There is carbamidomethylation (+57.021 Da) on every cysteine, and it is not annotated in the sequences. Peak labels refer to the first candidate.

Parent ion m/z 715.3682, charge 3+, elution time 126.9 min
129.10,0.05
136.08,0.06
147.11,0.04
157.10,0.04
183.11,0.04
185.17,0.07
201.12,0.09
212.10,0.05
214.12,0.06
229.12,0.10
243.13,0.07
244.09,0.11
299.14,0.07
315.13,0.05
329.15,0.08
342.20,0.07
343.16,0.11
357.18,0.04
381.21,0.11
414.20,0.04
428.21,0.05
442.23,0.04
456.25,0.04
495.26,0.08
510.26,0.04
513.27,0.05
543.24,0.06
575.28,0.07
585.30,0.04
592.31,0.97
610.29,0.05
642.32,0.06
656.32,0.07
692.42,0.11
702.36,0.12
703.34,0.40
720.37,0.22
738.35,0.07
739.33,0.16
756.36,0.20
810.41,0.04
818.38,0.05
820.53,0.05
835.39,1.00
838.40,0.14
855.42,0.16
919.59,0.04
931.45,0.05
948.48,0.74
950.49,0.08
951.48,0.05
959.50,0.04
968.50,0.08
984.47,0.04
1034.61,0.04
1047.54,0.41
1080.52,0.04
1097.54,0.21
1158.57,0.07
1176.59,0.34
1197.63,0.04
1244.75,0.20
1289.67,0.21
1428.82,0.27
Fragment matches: y1-H2O 129.10 | y1 147.11 | GV internal 157.10 | DL-CO internal 201.12 | PN internal 212.10 | b3 214.12 | DL internal 229.12 | LE internal 243.13 | NE internal 244.09 | PNS internal 299.14 | ANE internal 315.13 | b4 329.15 | EVL internal 342.20 | NEV internal 343.16 | IDQ internal 357.18 | y3 381.21 | DLAN internal 414.20 | b5 442.23 | NEVL internal 456.25 | y4 495.26 | b6 513.27 | y5-NH3 575.28 | y5 592.31 | b7-NH3 610.29 | y6-H2O 702.36 | y6-NH3 703.34 | y6 720.37 | b8-NH3 739.33 | b8 756.36 | y7-NH3 818.38 | y7 835.39 | b9-NH3 838.40 | b9 855.42 | y8-NH3 931.45 | y8 948.48 | b10-H2O 950.49 | b10-NH3 951.48 | b10 968.50 | y9 1047.54 | b11-NH3 1080.52 | b11 1097.54 | y10-H2O 1158.57 | y10 1176.59 | y11 1289.67
Match: GGVDLANEVLEVIDQPNSFK
Confidence: very strong
Calculated monoisotopic mass: 2143.0797 Da | Explained intensity: 84% | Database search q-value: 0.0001 | Organism: Staphylococcus aureus | Neutral mass: 2143.083 Da | Order taken from the database: G1-V3, N7-E8, S18-F19

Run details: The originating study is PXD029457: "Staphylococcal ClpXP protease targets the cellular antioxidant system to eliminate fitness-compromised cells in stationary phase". Derived from Staphylococcus aureus. The study asks how Staphylococcus aureus maintains population fitness in stationary phase after growth with excess glucose, proposing that acetate-induced protein damage triggers ClpXP-dependent cell death by degrading antioxidant capacity. Proteomes of a clpP mutant and wild type were compared in stationary phase, with three biological replicates per group. Digestion enzyme: trypsin. Note that the instrument was Orbitrap Fusion Lumos.